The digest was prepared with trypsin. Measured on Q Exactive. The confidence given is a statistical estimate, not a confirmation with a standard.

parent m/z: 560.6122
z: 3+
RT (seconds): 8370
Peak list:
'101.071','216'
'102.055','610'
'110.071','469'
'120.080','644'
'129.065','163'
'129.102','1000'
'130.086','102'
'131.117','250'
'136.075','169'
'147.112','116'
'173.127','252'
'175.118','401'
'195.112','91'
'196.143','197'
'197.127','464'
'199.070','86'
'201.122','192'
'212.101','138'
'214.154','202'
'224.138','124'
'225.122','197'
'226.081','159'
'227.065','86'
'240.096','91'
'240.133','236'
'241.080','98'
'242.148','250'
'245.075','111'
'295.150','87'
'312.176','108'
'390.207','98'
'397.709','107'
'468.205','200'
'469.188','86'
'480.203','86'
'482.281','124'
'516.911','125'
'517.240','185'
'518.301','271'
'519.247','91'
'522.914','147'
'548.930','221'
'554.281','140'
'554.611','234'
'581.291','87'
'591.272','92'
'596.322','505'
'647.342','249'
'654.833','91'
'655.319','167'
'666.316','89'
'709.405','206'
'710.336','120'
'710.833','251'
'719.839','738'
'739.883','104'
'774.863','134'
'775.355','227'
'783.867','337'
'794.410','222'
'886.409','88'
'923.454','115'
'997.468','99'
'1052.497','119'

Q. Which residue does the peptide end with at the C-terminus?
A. Lysine [K].

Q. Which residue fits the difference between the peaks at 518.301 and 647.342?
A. Gap of 129.041 observed, consistent with residue mass 129.043 for glutamate (E).

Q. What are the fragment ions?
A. 147.112 y1, 518.301 y4, 647.342 y5, 794.410 y6, 397.709 y6²⁺, 923.454 y7, 1052.497 y8, 591.272 y9²⁺, 655.319 y10²⁺, 719.839 y11²⁺, 783.867 y12²⁺, 522.914 y12³⁺, 242.148 b2, 886.409 b7, 517.240 b8²⁺, 129.102 y1-H2O, 130.086 y1-NH3, 710.833 y11-H2O²⁺, 774.863 y12-H2O²⁺, 775.355 y12-NH3²⁺, 224.138 b2-H2O, 225.122 b2-NH3, 214.154 a2, 101.071 imm Q, 102.055 imm E, 120.080 imm F

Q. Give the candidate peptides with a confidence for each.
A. IQEKEEEFENTRK (confidence 99%)